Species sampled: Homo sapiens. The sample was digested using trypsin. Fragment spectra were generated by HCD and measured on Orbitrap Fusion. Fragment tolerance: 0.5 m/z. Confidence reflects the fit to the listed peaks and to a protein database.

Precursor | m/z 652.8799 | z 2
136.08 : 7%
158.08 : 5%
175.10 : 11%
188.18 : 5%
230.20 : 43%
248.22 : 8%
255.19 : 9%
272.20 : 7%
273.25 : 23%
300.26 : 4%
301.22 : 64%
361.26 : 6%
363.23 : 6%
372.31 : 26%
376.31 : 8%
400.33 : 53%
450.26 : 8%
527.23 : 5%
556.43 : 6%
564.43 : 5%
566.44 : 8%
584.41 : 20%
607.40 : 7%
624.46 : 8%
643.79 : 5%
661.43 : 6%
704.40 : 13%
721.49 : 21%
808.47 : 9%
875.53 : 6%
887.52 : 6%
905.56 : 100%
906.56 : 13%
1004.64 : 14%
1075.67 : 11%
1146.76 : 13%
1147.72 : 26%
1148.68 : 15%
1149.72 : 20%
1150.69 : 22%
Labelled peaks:
* 158.08 = y1-NH3
* 175.10 = y1
* 255.19 = y2-NH3 or y5-H2O^2
* 272.20 = y2
* 273.25 = a1
* 301.22 = b1
* 361.26 = y7^2
* 372.31 = a2
* 400.33 = b2
* 527.23 = y5
* 556.43 = a4
* 566.44 = b4-H2O
* 584.41 = b4
* 607.40 = y6-NH3
* 624.46 = y6
* 643.79 = p-H2O^2
* 704.40 = y7-NH3
* 721.49 = y7
* 808.47 = y8
* 875.53 = b7
* 887.52 = y9-H2O
* 905.56 = y9
* 906.56 = y9 13C
* 1004.64 = y10
Possible identities:
1. [+229.1629]-AVPSPPPASPR (0.99)
Molecular formula: C56[13C]4H98N15[15N]O16
Calculated monoisotopic mass: 1303.7451 Da
Error: +0.1 ppm
Matched intensity: 68%
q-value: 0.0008
Source protein: Serine protease HTRA2, mitochondrial (HTRA2, O43464)
Residues: 134-144
Species: Homo sapiens
Measured neutral mass: 1303.745 Da
Specificity: one end was not made by the enzyme
Stretches of unproven order: A8-S9